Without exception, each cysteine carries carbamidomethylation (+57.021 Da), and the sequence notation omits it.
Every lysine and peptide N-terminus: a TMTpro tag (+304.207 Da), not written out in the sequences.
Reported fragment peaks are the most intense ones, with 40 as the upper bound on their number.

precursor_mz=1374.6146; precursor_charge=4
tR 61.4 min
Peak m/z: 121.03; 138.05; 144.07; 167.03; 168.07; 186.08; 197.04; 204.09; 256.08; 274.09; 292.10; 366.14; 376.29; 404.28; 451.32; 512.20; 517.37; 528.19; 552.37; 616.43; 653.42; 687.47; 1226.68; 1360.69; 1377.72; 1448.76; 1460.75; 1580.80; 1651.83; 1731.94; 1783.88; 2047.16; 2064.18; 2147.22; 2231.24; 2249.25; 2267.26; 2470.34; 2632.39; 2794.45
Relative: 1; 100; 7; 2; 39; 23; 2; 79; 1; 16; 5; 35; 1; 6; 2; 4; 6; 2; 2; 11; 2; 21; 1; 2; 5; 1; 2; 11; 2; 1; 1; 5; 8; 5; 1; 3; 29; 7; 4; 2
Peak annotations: 451.32 = y1 +K, 552.37 = y2 +T, 653.42 = y3 +T, 1377.72 = y10, 1448.76 = y11 +A, 404.28 = b1 +V, 517.37 = b2 +L, 616.43 = b3 +V, 687.47 = b4 +A, 1360.69 = y10-NH3, 376.29 = a1, 138.05 = ox HexNAc fragment, 144.07 = ox HexNAc fragment, 168.07 = ox HexNAc-2H2O, 186.08 = ox HexNAc-H2O, 204.09 = ox HexNAc, 274.09 = ox NeuAc-H2O, 292.10 = ox NeuAc, 366.14 = ox HexHexNAc, 512.20 = ox HexHexNAcFuc, 528.19 = ox Hex2HexNAc, 2064.18 = Y0, 2267.26 = Y1, 2470.34 = Y2, 2632.39 = Y3, 2794.45 = Y4
Peptide call: VLVAPPSEEANTTK plus an N-glycan near 3430 Da; its composition is open, taking the precursor as the M+1 isotope peak - 0.90
Measured neutral mass: 5494.429 Da

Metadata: Material from Rattus norvegicus was analysed. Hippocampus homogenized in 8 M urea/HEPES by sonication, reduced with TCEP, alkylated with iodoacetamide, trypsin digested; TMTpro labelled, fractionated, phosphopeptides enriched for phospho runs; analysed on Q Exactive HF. Conditions of this sample: material: hippocampus; time: young adult (8 weeks old at start); tmt mix: ethanol gavage and water gavage rats; fraction: 23. The peptides come from proteins digested with trypsin. The instrument used was Q Exactive HF.